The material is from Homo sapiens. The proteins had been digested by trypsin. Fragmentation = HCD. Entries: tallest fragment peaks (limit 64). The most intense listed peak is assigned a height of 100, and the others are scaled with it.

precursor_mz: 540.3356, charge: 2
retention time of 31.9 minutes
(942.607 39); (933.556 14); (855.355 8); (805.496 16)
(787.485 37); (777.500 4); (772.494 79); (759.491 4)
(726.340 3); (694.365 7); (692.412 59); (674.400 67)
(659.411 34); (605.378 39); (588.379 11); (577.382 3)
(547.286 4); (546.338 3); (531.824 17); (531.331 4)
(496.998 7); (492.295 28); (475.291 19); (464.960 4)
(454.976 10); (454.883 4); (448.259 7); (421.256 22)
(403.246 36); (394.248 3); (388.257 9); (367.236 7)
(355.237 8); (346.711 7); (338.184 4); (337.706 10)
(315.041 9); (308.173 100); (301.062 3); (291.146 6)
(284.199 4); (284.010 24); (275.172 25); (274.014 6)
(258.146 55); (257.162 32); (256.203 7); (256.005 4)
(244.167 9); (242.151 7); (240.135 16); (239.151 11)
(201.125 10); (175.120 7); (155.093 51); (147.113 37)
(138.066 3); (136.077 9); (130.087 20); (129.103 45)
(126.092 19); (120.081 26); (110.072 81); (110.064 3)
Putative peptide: [Acetyl]-HKIALSIQK [0.98]
Modifications: acetylation on the N-terminus
Elemental formula: C49H86N14O13
Calculated mass: 1078.6499 Da
Error: +6.3 ppm
Matched intensity: 71%
Bond coverage: 7 of 8
Source protein: Protein Smaug homolog 2 (SAMD4B, Q5PRF9)
Position in protein: 347-355
Residues the ladder does not order: H1-K2
Matched peaks: 308.173 is b2, 110.072 is imm. H, 772.494 is y7, 674.400 is b6-H2O, 692.412 is b6, 258.146 is y2-NH3, 129.103 is y1-H2O, 605.378 is b5, 787.485 is b7-H2O, 147.113 is y1, 659.411 is y6, 257.162 is y2-H2O, 492.295 is b4, 275.172 is y2, 421.256 is b3, 130.087 is y1-NH3, 475.291 is y4, 531.824 is precursor-NH3(2+), 805.496 is b7, 933.556 is b8, 588.379 is y5, 337.706 is b6-H2O(2+), 201.125 is internal LS, 388.257 is y3, 346.711 is b6(2+), 242.151 is internal IQ, 291.146 is b2-NH3, 777.500 is a7, 531.331 is precursor-H2O(2+), 577.382 is a5, 394.248 is b7-H2O(2+)